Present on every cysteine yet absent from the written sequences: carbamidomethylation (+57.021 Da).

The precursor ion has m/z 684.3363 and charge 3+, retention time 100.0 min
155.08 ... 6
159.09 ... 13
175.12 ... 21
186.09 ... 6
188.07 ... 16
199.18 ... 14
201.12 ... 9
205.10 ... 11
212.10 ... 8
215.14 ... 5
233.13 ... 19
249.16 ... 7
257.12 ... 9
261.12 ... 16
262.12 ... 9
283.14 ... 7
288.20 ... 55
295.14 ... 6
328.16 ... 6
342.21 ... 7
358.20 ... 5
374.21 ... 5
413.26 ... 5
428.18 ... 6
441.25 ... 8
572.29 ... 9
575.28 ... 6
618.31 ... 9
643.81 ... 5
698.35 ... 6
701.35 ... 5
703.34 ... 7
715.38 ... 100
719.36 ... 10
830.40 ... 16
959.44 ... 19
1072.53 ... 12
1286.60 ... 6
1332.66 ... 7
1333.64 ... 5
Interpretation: AAGGALMFPYLEDPNTDIR
Match confidence: 0.99
Competing matches: -
Mods: none | Elemental formula: C91H139N23O29S | Theoretical neutral mass: 2049.9830 Da | Error: +2.0 ppm | Share of listed intensity explained: 68% | Bond coverage: 11 of 18 | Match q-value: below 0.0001 | Neutral mass: 2049.987 Da | Residues the ladder does not order: A1-G4, P9-Y10, P14-D17
What each peak is:
155.08 ... 6 unassigned
159.09 ... 13 unassigned
175.12 ... 21 y1
186.09 ... 6 internal AGG
188.07 ... 16 unassigned
199.18 ... 14 unassigned
201.12 ... 9 unassigned
205.10 ... 11 unassigned
212.10 ... 8 internal PN
215.14 ... 5 unassigned
233.13 ... 19 internal PY-CO
249.16 ... 7 unassigned
257.12 ... 9 b4
261.12 ... 16 internal PY
262.12 ... 9 unassigned
283.14 ... 7 unassigned
288.20 ... 55 y2
295.14 ... 6 unassigned
328.16 ... 6 b5
342.21 ... 7 unassigned
358.20 ... 5 unassigned
374.21 ... 5 internal PYL
413.26 ... 5 unassigned
428.18 ... 6 internal DPNT
441.25 ... 8 b6
572.29 ... 9 b7
575.28 ... 6 unassigned
618.31 ... 9 unassigned
643.81 ... 5 unassigned
698.35 ... 6 y6-NH3
701.35 ... 5 b8-H2O
703.34 ... 7 unassigned
715.38 ... 100 y6
719.36 ... 10 b8
830.40 ... 16 y7
959.44 ... 19 y8
1072.53 ... 12 y9
1286.60 ... 6 unassigned
1332.66 ... 7 y11
1333.64 ... 5 unassigned

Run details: Organism(s): Toxoplasma gondii RH. Sample details: strain: RH; material: tachyzoites (purified from human foreskin fibroblasts); treatment: biotin 160 µM; time: 18 h; medium: D10 medium on human foreskin fibroblasts; extract: streptavidin pull-down of biotinylated proteins, on-bead trypsin digest. The digesting enzyme was trypsin. The mass spectrometer was Q Exactive.